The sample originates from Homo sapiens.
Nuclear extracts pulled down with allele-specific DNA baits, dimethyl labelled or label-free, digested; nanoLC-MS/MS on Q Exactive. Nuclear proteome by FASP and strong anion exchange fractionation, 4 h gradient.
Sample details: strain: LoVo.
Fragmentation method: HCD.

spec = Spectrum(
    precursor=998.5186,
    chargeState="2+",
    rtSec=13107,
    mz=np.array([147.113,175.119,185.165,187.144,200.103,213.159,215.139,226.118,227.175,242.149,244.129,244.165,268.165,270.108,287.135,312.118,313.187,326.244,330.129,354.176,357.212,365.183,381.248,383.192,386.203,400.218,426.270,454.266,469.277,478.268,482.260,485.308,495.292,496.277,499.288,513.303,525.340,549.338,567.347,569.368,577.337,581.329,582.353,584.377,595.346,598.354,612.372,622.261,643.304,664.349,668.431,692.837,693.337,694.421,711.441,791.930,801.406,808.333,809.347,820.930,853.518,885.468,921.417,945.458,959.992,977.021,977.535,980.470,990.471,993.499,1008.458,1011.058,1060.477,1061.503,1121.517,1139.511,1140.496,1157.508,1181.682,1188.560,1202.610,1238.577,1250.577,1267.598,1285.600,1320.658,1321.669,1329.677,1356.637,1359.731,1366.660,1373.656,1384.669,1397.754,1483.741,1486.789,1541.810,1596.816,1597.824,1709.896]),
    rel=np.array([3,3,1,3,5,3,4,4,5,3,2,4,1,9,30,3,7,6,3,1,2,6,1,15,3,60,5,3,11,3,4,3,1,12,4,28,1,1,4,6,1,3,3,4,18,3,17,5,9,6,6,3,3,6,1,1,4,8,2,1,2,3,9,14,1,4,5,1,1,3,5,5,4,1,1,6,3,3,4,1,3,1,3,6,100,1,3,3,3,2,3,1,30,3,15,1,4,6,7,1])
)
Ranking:
1. (carb)-DKLLVVPQDGSHWLSMK (99%)
Theoretical neutral mass: 1995.0248 Da
Error: -1.1 ppm
Matched intensity: 69%
Bonds covered: 12 of 16
From protein: UDP-glucuronosyltransferase 1A6 (UGT1A6, P19224)
Organism: Homo sapiens
Observed mass: 1995.023 Da
Residues the ladder does not order: D1-K2, P7-Q8, G10-S11, S15-M16
Ions assigned: 147.113 -> y1; 185.165 -> int(LV-28); 213.159 -> int(LV); 226.118 -> int(PQ); 227.175 -> int(LL); 270.108 -> b2-17; 287.135 -> b2; 326.244 -> int(LLV); 365.183 -> y3; 383.192 -> b3-17; 400.218 -> b3; 478.268 -> y4; 485.308 -> a4; 495.292 -> b4-18; 496.277 -> b4-17; 513.303 -> b4; 584.377 -> a5; 595.346 -> b5-17; 612.372 -> b5; 622.261 -> int(PQDGSH); 643.304 -> y11^2; 664.349 -> y5; 692.837 -> y12^2; 693.337 -> y12^2 iso1; 694.421 -> b6-17; 711.441 -> b6; 801.406 -> y6; 945.458 -> y8; 1060.477 -> y9; 1267.598 -> y11-18; 1285.600 -> y11; 1366.660 -> y12-18; 1384.669 -> y12; 1483.741 -> y13; 1596.816 -> y14; 1597.824 -> y14 iso1; 1709.896 -> y15